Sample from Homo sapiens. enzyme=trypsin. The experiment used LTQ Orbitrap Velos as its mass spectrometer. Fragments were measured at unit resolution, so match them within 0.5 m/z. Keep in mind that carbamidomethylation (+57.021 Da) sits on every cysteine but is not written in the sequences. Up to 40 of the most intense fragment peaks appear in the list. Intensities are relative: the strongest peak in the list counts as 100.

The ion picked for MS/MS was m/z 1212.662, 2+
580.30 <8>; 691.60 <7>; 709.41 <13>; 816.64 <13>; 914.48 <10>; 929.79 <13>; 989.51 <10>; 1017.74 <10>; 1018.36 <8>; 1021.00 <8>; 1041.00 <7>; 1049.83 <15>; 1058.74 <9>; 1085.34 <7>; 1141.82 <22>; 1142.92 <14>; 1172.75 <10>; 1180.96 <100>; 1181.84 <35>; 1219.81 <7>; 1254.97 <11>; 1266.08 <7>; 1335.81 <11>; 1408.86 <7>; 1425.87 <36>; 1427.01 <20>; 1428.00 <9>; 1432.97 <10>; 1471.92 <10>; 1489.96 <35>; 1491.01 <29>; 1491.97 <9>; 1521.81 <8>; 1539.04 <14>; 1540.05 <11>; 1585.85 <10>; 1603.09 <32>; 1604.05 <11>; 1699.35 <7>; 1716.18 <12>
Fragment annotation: 816.64 -> y7, 929.79 -> y8, 1058.74 -> y9, 1432.97 -> y12, 1489.96 -> y13, 1603.09 -> y14, 1716.18 -> y15, 1049.83 -> y19^2, 1085.34 -> y20^2, 1141.82 -> y21^2, 580.30 -> b6, 709.41 -> b7, 1219.81 -> b12, 1471.92 -> y13-H2O, 691.60 -> b7-H2O, 1491.01 -> y13+i, 1604.05 -> y14+i
Peptide matches:
1. [+27.9949]-NLAGPVEIIGNIM[+15.9949]EISNLLNKK: 90%
PTMs: formylation on the N-terminus and oxidation on M13; Molecular formula: C106H182N28O34S; Share of listed intensity explained: 40%; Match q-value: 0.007; Protein: SH3 and PX domain-containing protein 2A (SH3PXD2A, Q5TCZ1); Protein positions: 333-354; Organism: Homo sapiens